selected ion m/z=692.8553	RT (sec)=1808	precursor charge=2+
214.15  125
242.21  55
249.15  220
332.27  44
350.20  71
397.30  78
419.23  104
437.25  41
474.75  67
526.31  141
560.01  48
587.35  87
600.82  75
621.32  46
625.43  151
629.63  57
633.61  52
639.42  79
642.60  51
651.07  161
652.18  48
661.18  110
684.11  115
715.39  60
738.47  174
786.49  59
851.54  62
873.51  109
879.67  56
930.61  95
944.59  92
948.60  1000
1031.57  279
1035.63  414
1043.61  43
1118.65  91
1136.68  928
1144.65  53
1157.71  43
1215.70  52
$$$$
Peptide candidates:
* TM[Oxidation]TSPILVESYK - 99%
Modified residues: oxidation on M2
Chemical formula: C61H101N13O21S
Calculated mass: 1383.6956 Da
Precursor mass error: +0.3 ppm
Explained intensity: 69%
Observed mass: 1383.696 Da
Order not fixed by the main ion series: S10-K12
Ion assignments:
397.30 → y(3) +SYK
526.31 → y(4) +E
625.43 → y(5) +V
738.47 → y(6) +L
851.54 → y(7) +I
948.60 → y(8) +P
474.75 → y(8)^2
1035.63 → y(9) +S
1136.68 → y(10) +T
642.60 → y(11)^2 +M[Oxidation]
249.15 → b(2) +TM[Oxidation]
350.20 → b(3) +T
437.25 → b(4) +S
930.61 → y(8)-H2O
1118.65 → y(10)-H2O
560.01 → y(10)-H2O^2
332.27 → b(3)-H2O
419.23 → b(4)-H2O
684.11 → parent-H2O^2

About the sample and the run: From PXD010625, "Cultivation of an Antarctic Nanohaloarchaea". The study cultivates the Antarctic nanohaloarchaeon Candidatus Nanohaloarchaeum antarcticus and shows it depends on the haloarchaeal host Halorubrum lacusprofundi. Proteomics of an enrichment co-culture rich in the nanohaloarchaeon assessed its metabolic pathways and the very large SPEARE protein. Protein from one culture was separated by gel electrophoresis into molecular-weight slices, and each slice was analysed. Conditions of this sample: run type: fraction series; organism: Candidatus Nanohaloarchaeum antarcticus with Halorubrum lacusprofundi (enrichment co-culture); material: cells (whole cell protein extract); extract: SDS-PAGE gel slice, in-gel trypsin digest; fraction: gel slice below 52 kDa. The digest was prepared with trypsin. The mass spectrometer was Orbitrap Fusion Lumos. Fragment tolerance: 0.5 m/z.